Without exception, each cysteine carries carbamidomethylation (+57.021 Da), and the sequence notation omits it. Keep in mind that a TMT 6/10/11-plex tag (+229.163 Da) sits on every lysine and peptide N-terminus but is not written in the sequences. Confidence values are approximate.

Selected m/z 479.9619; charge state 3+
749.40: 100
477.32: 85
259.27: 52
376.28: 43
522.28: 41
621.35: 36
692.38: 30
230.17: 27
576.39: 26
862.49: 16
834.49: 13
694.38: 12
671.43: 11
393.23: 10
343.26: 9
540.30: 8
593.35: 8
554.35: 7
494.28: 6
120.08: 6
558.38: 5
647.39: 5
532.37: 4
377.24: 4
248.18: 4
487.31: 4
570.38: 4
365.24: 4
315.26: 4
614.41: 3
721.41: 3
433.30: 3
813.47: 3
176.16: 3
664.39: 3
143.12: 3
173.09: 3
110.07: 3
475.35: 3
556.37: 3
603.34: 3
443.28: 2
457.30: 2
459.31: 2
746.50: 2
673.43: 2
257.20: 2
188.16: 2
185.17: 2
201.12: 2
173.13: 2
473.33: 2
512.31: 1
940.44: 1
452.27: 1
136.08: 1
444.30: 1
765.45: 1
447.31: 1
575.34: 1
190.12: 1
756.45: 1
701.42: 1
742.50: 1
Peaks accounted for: 136.08 (immonium Y), 173.13 (int(VT-CO)), 201.12 (int(VT)), 230.17 (cleaved tag), 365.24 (a1), 376.28 (y1), 393.23 (b1), 459.31 (y2-H2O), 477.32 (y2), 494.28 (a2), 522.28 (b2), 558.38 (y3-H2O), 576.39 (y3), 593.35 (a3), 603.34 (b3-H2O), 621.35 (b3), 664.39 (a4), 692.38 (b4), 721.41 (a5), 746.50 (y5), 749.40 (b5), 834.49 (a6), 862.49 (b6)
Putative peptide: YEVAGLVTK
Conf.: very strong
Share of listed intensity explained: 71% | Organism: Bacillus subtilis | Observed mass: 1436.864 Da | Stretches of unproven order: none

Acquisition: The sample was prepared from Bacillus subtilis PY79. Sample conditions: strain: PY79; material: mature spores; extract: high pH reversed-phase peptide fraction; fraction: 5. The sample was digested using trypsin. Instrument: Orbitrap Fusion.